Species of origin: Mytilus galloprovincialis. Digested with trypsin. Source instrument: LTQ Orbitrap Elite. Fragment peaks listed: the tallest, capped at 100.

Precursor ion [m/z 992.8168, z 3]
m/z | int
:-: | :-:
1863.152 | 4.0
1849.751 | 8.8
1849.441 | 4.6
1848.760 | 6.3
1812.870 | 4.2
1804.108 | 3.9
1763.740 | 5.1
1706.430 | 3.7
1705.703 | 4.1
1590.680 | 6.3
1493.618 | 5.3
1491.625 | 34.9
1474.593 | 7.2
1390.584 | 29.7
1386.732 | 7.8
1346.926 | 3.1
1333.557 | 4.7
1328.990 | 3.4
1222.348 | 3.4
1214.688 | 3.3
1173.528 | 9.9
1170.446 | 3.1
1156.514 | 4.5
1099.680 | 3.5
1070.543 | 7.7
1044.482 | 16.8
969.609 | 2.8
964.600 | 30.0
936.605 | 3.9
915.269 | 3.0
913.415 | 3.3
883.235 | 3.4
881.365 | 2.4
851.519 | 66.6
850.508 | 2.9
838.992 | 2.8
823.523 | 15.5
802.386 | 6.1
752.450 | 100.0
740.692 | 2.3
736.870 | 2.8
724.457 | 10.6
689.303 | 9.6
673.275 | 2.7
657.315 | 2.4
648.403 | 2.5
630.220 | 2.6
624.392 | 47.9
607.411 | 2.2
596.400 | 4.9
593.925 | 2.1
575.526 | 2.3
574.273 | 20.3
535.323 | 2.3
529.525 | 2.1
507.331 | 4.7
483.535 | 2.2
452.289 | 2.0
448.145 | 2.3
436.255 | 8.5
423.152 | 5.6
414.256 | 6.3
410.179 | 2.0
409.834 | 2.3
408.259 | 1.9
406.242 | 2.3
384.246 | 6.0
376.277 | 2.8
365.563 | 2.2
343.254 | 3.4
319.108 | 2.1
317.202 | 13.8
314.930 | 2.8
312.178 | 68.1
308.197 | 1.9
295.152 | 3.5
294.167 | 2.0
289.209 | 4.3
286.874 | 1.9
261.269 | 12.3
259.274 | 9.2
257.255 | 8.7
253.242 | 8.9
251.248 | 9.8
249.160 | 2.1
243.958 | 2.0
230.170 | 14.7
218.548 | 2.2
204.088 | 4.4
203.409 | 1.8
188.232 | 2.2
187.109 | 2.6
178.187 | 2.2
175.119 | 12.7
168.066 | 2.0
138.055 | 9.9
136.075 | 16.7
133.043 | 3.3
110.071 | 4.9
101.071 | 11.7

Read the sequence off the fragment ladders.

Precursor (3+) at m/z 992.8168: neutral mass 2975.429 Da.

Reading the y ions from the C-terminus, with water plus a proton (19.018) as the start:
y1 175.119: +156.101 = R
y2 312.178: +137.059 = H
y4 574.273: +262.095 = a gap, perhaps D + F, or M + M
y5 689.303: +115.030 = D
y6 802.386: +113.083 = L/I
y8 1044.482: +242.096 = a gap, perhaps N + Q
y9 1173.528: +129.046 = E
y10 1333.557: +160.029 = C(+57.02)
y11 1390.584: +57.027 = G
y12 1491.625: +101.041 = T
y13 1590.680: +99.055 = V
y14 1705.703: +115.023 = D
What remains between the final y ion and the whole peptide (MH+)? 1270.73 = a gap, left open

The b-ion series, read from the N-terminus, with a start of 1.007 (one proton):
b1 317.202: +316.195 = S with the terminal +229.16
b2 414.256: +97.054 = P
b4 624.392: +210.136 = a gap, perhaps L/I + P
b5 752.450: +128.058 = Q
b6 851.519: +99.069 = V
b7 964.600: +113.081 = L/I
b9 1214.688: +250.088 = a gap, perhaps S + Y
b11 1386.732: +172.044 = a gap, perhaps D + G

The complement of y 1705.703 lies 57.05 from b 1214.688: G

These singly charged ions give only part of the sequence: (+229.16)-SP<210.136>QVL<250.088>GDVTGC(+57.02)E<242.096>LD<262.095>HR. Mass does not tell L from I, so L stands for either.

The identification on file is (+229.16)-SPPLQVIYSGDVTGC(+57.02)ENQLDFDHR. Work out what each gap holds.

PL weighs 210.137, for the gap of 210.136.
YS weighs 250.095, for the gap of 250.088.
NQ weighs 242.102, for the gap of 242.096.
FD weighs 262.095, for the gap of 262.095.
The peptide's calculated mass is 2975.429 Da.

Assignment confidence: almost certain
Marked peaks: Q immonium 101.07; H immonium 110.07; C(cam) immonium 133.04; Y immonium 136.08; y1 175.12; whole tag 230.17; a1 289.21; y2-H2O 294.17; y2-NH3 295.15; int. PPL 308.20; y2 312.18; b1 317.20; int. TGC(+57.02) 319.11; y3-NH3 410.18; b2 414.26; int. YSGD 423.15; int. PPLQ 436.26; int. PPLQV 535.32; y4 574.27; a4 596.40; b4 624.39; int. PPLQVI 648.40; y5 689.30; a5 724.46; b5 752.45; y6 802.39; a6 823.52; b6 851.52; y7-NH3 913.42; a7 936.61; b7 964.60; y8 1044.48; y9-NH3 1156.51; y9 1173.53; b9 1214.69; y10 1333.56; b11 1386.73; y11 1390.58; y12-NH3 1474.59; y12 1491.63; y13 1590.68; y14 1705.70